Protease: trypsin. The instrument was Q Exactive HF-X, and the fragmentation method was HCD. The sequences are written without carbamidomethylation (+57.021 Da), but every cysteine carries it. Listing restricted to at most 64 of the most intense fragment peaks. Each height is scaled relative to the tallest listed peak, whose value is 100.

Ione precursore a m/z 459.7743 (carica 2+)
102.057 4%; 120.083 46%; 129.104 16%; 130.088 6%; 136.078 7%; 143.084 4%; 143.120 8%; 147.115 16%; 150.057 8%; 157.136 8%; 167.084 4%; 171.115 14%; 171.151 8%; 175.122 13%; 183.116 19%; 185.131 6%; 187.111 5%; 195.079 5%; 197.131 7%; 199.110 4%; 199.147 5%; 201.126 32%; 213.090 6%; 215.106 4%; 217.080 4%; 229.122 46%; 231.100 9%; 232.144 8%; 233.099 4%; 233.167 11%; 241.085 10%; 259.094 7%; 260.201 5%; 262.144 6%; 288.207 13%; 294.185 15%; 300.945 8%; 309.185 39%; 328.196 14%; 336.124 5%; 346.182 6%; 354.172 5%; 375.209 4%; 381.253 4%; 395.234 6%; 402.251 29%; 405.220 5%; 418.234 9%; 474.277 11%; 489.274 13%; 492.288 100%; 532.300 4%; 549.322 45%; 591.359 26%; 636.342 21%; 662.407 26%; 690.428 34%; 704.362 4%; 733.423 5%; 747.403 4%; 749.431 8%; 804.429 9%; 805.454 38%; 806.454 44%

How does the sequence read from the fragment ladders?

The neutral mass is 917.534 Da for the 2+ precursor at m/z 459.7743.

Start at 19.018 (water plus a proton) and follow the y series from the C-terminus:
y1 147.115: +128.097 = K
y2 294.185: +147.070 = F
y3 395.234: +101.049 = T
y4 492.288: +97.054 = P
y5 591.359: +99.071 = V
y6 690.428: +99.069 = V
y7 805.454: +115.026 = D
Mass difference, last y ion to MH+: 113.09 = L/I

Assigned peptide LDVVPTFK, theoretical mass 917.522 Da. The mass differences alone cannot distinguish L from I.

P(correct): 0.99
Identified fragments:
120.083 → imm F
129.104 → y1-18
130.088 → y1-17
147.115 → y1
171.115 → int(PT-28)
171.151 → int(VV-28)
187.111 → int(DV-28)
197.131 → int(VP)
199.110 → int(PT)
199.147 → int(VV)
201.126 → a2
215.106 → int(DV)
229.122 → b2
294.185 → y2
346.182 → int(PTF)
395.234 → y3
474.277 → y4-18
492.288 → y4
591.359 → y5
690.428 → y6
805.454 → y7